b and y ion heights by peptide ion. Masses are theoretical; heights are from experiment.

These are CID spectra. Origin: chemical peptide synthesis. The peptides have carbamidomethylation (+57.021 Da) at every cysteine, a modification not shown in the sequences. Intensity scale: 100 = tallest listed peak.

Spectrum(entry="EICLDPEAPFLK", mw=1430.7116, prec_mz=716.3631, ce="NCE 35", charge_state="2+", peaks=[
    (403.1646, 6, "b3"),
    (407.2653, 4, "y3"),
    (504.3181, 35, "y4"),
    (516.2487, 5, "b4"),
    (575.3552, 8, "y5"),
    (595.2997, 29, "y10(2+)"),
    (631.2756, 20, "b5"),
    (704.3978, 1, "y6"),
    (801.4505, 100, "y7"),
    (857.3710, 2, "b7"),
    (916.4775, 46, "y8"),
    (928.4081, 13, "b8"),
    (1029.5615, 14, "y9"),
    (1172.5293, 1, "b10"),
    (1189.5922, 8, "y10"),
    (1285.6133, 5, "b11")
])

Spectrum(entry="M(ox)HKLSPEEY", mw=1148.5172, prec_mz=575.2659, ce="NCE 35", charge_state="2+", peaks=[
    (182.0812, 4, "y1"),
    (285.1016, 9, "b2"),
    (311.1237, 4, "y2"),
    (355.6863, 7, "b6(2+)"),
    (413.1966, 4, "b3"),
    (420.2076, 5, "b7(2+)"),
    (484.7289, 100, "b8(2+)"),
    (501.7482, 1, "y8(2+)"),
    (526.2806, 17, "b4"),
    (537.2191, 29, "y4"),
    (613.3126, 26, "b5"),
    (624.2512, 7, "y5"),
    (737.3352, 3, "y6"),
    (839.4080, 19, "b7"),
    (865.4302, 13, "y7"),
    (968.4506, 7, "b8"),
    (1002.4891, 2, "y8")
])

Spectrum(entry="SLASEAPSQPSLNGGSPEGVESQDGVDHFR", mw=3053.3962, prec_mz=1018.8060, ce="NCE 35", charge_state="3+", peaks=[
    (459.2463, 1, "y3"),
    (488.2351, 2, "b5"),
    (559.2722, 5, "b6"),
    (595.2653, 1, "y10(2+)"),
    (673.3416, 2, "y5"),
    (730.3631, 4, "y6"),
    (786.3578, 5, "y14(2+)"),
    (845.3900, 1, "y7"),
    (871.4156, 9, "b9"),
    (886.8953, 2, "y17(2+)"),
    (943.9168, 5, "y18(2+)"),
    (1000.4589, 2, "y19(2+)"),
    (1043.9749, 1, "y20(2+)"),
    (1060.4806, 1, "y9"),
    (1092.5012, 47, "y21(2+)"),
    (1156.5305, 2, "y22(2+)"),
    (1168.5845, 1, "b12"),
    (1200.0465, 4, "y23(2+)"),
    (1248.5729, 100, "y24(2+)"),
    (1284.0914, 31, "y25(2+)"),
    (1339.6488, 2, "b14"),
    (1348.6128, 8, "y26(2+)"),
    (1392.1288, 8, "y27(2+)"),
    (1427.6473, 4, "y28(2+)"),
    (1483.7023, 1, "b16")
])

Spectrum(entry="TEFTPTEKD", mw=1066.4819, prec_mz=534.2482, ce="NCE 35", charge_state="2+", peaks=[
    (231.0975, 46, "b2"),
    (262.1397, 3, "y2"),
    (378.1660, 13, "b3"),
    (419.2031, 5, "y7(2+)"),
    (467.7295, 2, "b8(2+)"),
    (479.2137, 16, "b4"),
    (492.2300, 1, "y4"),
    (589.2828, 33, "y5"),
    (690.3304, 30, "y6"),
    (806.3567, 5, "b7"),
    (837.3989, 100, "y7")
])

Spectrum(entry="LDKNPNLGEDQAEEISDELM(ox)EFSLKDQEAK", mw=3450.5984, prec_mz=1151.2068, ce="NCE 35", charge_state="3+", peaks=[
    (357.2133, 2, "b3"),
    (471.2562, 18, "b4"),
    (475.2511, 6, "y4"),
    (533.2824, 2, "y9(2+)"),
    (568.3090, 2, "b5"),
    (590.2780, 8, "y5"),
    (597.8037, 2, "y10(2+)"),
    (612.7964, 2, "b11(2+)"),
    (648.3149, 2, "b12(2+)"),
    (671.3214, 3, "y11(2+)"),
    (682.3519, 4, "b6"),
    (712.8362, 2, "b13(2+)"),
    (718.3730, 8, "y6"),
    (727.8634, 3, "y12(2+)"),
    (777.3575, 4, "b14(2+)"),
    (792.3847, 9, "y13(2+)"),
    (795.4359, 8, "b7"),
    (831.4570, 6, "y7"),
    (833.8996, 3, "b15(2+)"),
    (849.8982, 3, "y14(2+)"),
    (852.4574, 3, "b8"),
    (877.4156, 2, "b16(2+)"),
    (893.4142, 7, "y15(2+)"),
    (918.4891, 15, "y8"),
    (934.9291, 3, "b17(2+)"),
    (949.9562, 4, "y16(2+)"),
    (981.5000, 7, "b9"),
    (999.4504, 4, "b18(2+)"),
    (1014.4775, 9, "y17(2+)"),
    (1055.9924, 8, "b19(2+)"),
    (1065.5575, 17, "y9"),
    (1078.9988, 8, "y18(2+)"),
    (1096.5270, 13, "b10"),
    (1114.5173, 9, "y19(2+)"),
    (1178.5466, 11, "y20(2+)"),
    (1194.6001, 11, "y10"),
    (1224.5854, 5, "b11"),
    (1236.0602, 5, "y21(2+)"),
    (1267.5656, 4, "b22(2+)"),
    (1295.6227, 4, "b12"),
    (1300.5814, 6, "y22(2+)"),
    (1311.0817, 3, "b23(2+)"),
    (1329.0922, 42, "y23(2+)"),
    (1341.6355, 7, "y11"),
    (1367.6237, 4, "b24(2+)"),
    (1385.6342, 14, "y24(2+)"),
    (1424.6652, 5, "b13"),
    (1431.6711, 4, "b25(2+)"),
    (1442.6556, 8, "y25(2+)"),
    (1454.7196, 5, "y12"),
    (1489.1846, 6, "b26(2+)"),
    (1491.1820, 100, "y26(2+)"),
    (1548.2035, 24, "y27(2+)"),
    (1553.2139, 3, "b27(2+)"),
    (1553.7078, 8, "b14"),
    (1583.7622, 6, "y13"),
    (1612.2510, 2, "y28(2+)"),
    (1617.7352, 8, "b28(2+)"),
    (1653.2538, 4, "b29(2+)"),
    (1666.7919, 5, "b15"),
    (1698.7891, 3, "y14"),
    (1753.8239, 3, "b16"),
    (1785.8212, 6, "y15"),
    (1868.8508, 3, "b17"),
    (1898.9052, 1, "y16"),
    (1997.8934, 1, "b18")
])

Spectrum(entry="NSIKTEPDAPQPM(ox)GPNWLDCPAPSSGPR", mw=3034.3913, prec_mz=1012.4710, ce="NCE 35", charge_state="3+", peaks=[
    (600.3100, 10, "y6"),
    (671.3471, 2, "y7"),
    (673.3515, 5, "b6"),
    (741.8483, 1, "b14(2+)"),
    (768.3999, 14, "y8"),
    (777.3619, 3, "y14(2+)"),
    (805.8726, 7, "y15(2+)"),
    (847.3961, 2, "b16(2+)"),
    (885.4312, 5, "b8"),
    (928.4305, 100, "y9"),
    (940.4358, 5, "b17(2+)"),
    (956.4683, 13, "b9"),
    (991.9460, 4, "y18(2+)"),
    (996.9778, 5, "b18(2+)"),
    (1040.4724, 22, "y19(2+)"),
    (1043.4575, 11, "y10"),
    (1054.4913, 6, "b19(2+)"),
    (1075.9910, 10, "y20(2+)"),
    (1134.5066, 7, "b20(2+)"),
    (1156.5415, 7, "y11"),
    (1181.5797, 40, "b11"),
    (1182.0308, 18, "y22(2+)"),
    (1218.5515, 7, "b22(2+)"),
    (1246.5521, 2, "y23(2+)"),
    (1297.0759, 2, "y24(2+)"),
    (1310.5940, 1, "b24(2+)"),
    (1342.6208, 3, "y12"),
    (1361.1234, 4, "y25(2+)"),
    (1425.6678, 3, "b13"),
    (1482.6893, 1, "b14"),
    (1553.7166, 2, "y14"),
    (1610.7380, 2, "y15"),
    (1854.8262, 2, "y17")
])

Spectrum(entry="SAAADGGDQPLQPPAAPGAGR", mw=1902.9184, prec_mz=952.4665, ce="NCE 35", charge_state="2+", peaks=[
    (457.2518, 11, "y5"),
    (528.2889, 4, "y6"),
    (645.2474, 2, "b8"),
    (696.3787, 2, "y8"),
    (744.8813, 2, "y16(2+)"),
    (773.3060, 5, "b9"),
    (793.4315, 100, "y9"),
    (802.3948, 2, "y17(2+)"),
    (837.9133, 2, "y18(2+)"),
    (908.9504, 2, "y20(2+)"),
    (921.4901, 6, "y10"),
    (983.4429, 3, "b11"),
    (1111.5015, 57, "b12"),
    (1131.6270, 11, "y12"),
    (1259.6855, 3, "y13"),
    (1376.6440, 4, "b15"),
    (1447.6812, 12, "b16"),
    (1603.7823, 1, "y17")
])

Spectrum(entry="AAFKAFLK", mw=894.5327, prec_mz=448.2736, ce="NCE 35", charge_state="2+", peaks=[
    (143.0815, 5, "b2"),
    (147.1128, 11, "y1"),
    (245.1446, 6, "b5(2+)"),
    (260.1969, 5, "y2"),
    (290.1499, 3, "b3"),
    (377.2365, 100, "y6(2+)"),
    (407.2653, 7, "y3"),
    (412.7551, 44, "y7(2+)"),
    (418.2449, 3, "b4"),
    (478.3024, 33, "y4"),
    (489.2820, 4, "b5"),
    (606.3973, 26, "y5"),
    (636.3504, 10, "b6"),
    (749.4344, 31, "b7"),
    (753.4658, 38, "y6"),
    (824.5029, 2, "y7")
])

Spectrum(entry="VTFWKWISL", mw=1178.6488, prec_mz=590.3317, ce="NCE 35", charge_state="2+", peaks=[
    (201.1234, 20, "b2"),
    (219.1339, 37, "y2"),
    (331.6867, 2, "b5(2+)"),
    (332.2180, 4, "y3"),
    (348.1918, 3, "b3"),
    (424.7263, 2, "b6(2+)"),
    (481.2683, 7, "b7(2+)"),
    (490.2737, 100, "y7(2+)"),
    (518.2973, 8, "y4"),
    (524.7844, 17, "b8(2+)"),
    (534.2711, 19, "b4"),
    (540.7975, 9, "y8(2+)"),
    (646.3923, 28, "y5"),
    (662.3661, 6, "b5"),
    (832.4716, 38, "y6"),
    (848.4454, 11, "b6"),
    (961.5294, 75, "b7"),
    (979.5400, 67, "y7"),
    (1048.5615, 15, "b8"),
    (1080.5876, 6, "y8")
])